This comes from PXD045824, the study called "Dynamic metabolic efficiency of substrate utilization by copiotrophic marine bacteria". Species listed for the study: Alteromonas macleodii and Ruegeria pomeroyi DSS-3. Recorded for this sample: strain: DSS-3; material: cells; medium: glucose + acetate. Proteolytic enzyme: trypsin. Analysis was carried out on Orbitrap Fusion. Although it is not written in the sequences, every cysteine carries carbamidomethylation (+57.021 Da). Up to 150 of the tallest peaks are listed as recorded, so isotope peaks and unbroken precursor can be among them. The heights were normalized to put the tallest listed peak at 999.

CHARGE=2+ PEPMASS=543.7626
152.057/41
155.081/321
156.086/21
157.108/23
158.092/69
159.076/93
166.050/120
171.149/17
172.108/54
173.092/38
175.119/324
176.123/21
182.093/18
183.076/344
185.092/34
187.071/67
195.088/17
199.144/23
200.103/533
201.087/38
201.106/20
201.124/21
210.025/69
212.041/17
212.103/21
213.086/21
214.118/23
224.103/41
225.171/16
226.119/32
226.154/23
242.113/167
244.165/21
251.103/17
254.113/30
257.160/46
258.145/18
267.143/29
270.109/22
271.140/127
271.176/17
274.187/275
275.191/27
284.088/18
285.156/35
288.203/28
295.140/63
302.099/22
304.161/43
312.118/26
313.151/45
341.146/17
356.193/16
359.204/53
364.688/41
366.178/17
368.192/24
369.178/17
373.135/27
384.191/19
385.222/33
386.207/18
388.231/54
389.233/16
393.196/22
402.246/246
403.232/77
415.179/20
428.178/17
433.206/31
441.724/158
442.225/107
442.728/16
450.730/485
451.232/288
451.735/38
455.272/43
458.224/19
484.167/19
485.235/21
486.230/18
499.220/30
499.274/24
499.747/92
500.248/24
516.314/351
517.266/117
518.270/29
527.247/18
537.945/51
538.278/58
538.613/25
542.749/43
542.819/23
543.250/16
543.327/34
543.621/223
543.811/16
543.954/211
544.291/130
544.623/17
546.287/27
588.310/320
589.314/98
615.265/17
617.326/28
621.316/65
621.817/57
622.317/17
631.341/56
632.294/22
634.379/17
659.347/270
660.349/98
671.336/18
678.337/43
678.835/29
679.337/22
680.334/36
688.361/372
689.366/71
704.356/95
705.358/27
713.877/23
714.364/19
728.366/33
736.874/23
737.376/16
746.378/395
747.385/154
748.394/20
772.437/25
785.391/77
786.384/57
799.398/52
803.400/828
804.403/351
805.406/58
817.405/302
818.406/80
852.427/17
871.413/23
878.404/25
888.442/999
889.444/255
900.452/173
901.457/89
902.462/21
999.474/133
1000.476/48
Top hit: ADPGSAADNLR (99%)
Molecular formula: C43H71N15O18 | Monoisotopic mass: 1085.5102 Da | Explained intensity: 41% | Cleavages seen: 8 of 10 | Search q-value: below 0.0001 | Protein: Mechanosensitive ion channel family protein (SPO1871, Q5LS97) | Protein positions: 166-176 | Protein's organism: Ruegeria pomeroyi
Ions assigned: 175.119 [y1]; 288.203 [y2]; 402.246 [y3]; 588.310 [y5]; 659.347 [y6]; 746.378 [y7]; 803.400 [y8]; 900.452 [y9]; 450.730 [y9++]; 187.071 [b2]; 341.146 [b4]; 428.178 [b5]; 157.108 [y1-H2O]; 158.092 [y1-NH3]; 271.176 [y2-NH3]; 385.222 [y3-NH3]; 728.366 [y7-H2O]; 364.688 [y7-H2O++]; 785.391 [y8-H2O]; 393.196 [y8-H2O++]; 441.724 [y9-H2O++]; 159.076 [a2]; 313.151 [a4]; 224.103 [int(PGS-H2O)]; 242.113 [int(PGS)]; 270.109 [int(DPG)]; 176.123 [y1 isotope]; 442.225 [y9-H2O++ isotope]; 442.728 [y9-H2O++ 2nd isotope]; 451.232 [y9++ isotope]; 451.735 [y9++ 2nd isotope]; 589.314 [y5 isotope]; 660.349 [y6 isotope]; 747.385 [y7 isotope]; 748.394 [y7 2nd isotope]; 804.403 [y8 isotope]; 805.406 [y8 2nd isotope]; 901.457 [y9 isotope]; 902.462 [y9 2nd isotope]
Another precursor seems to contribute: AQAEGDIEVR/2 at m/z 544.27, with 200.103 [b2]; 271.140 [b3]; 274.187 [y2]; 403.232 [y3]; 516.314 [y4]; 631.341 [y5]; 688.361 [y6]; 817.405 [y7]; 888.442 [y8]